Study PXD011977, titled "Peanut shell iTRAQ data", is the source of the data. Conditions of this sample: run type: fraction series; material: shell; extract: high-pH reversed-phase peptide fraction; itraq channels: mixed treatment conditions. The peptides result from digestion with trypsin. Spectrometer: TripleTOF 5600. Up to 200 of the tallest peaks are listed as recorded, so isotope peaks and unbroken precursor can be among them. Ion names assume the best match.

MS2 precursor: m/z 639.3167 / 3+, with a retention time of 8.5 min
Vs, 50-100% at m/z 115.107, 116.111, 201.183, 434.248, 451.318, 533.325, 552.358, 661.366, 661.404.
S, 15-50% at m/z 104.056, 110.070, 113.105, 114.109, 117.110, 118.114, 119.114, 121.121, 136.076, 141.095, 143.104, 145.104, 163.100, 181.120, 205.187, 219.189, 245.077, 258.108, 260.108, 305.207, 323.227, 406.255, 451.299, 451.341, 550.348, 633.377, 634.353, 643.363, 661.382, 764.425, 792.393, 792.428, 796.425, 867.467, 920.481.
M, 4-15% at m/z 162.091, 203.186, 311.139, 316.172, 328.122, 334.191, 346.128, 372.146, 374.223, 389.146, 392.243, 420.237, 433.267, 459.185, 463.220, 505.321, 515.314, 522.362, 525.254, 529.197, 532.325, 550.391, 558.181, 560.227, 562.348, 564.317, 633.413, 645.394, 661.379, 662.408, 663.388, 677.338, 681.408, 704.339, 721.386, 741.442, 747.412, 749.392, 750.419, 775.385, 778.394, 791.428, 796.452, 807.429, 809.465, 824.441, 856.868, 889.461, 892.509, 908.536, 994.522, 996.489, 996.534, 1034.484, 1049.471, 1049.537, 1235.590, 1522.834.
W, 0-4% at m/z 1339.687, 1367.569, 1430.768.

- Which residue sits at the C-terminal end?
  Lysine [K].

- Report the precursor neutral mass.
  With 1.00728 as the proton mass, (m/z − 1.00728) × 3 = 1914.928 Da.

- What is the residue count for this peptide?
  11 residues long.

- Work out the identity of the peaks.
  104.056: Imm-M
113.105: reporter ion
114.109: reporter ion
115.107: reporter ion
116.111: reporter ion
117.110: reporter ion
118.114: reporter ion
119.114: reporter ion
121.121: reporter ion
305.207: cleaved tag
346.128: int DET
389.146: int MQE
406.255: a1
434.248: b1
451.318: y1
505.321: a2
515.314: b2-18
533.325: b2
552.358: y2
633.377: a3
643.363: b3-18
661.382: b3
663.388: y3-18
681.408: y3
764.425: a4
775.385: b4-17
792.428: b4
796.425: y4
867.467: y5
920.481: b5
996.534: y6
1049.537: b6
1235.590: b8

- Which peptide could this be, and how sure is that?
  [iTRAQ8plex]-EVQMQEADETK[iTRAQ8plex] (99%)

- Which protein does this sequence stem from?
  MBD domain-containing protein (Ahy_B01g055378, A0A445AW10), residues 202 to 212; number of other genes with the same peptide: 1.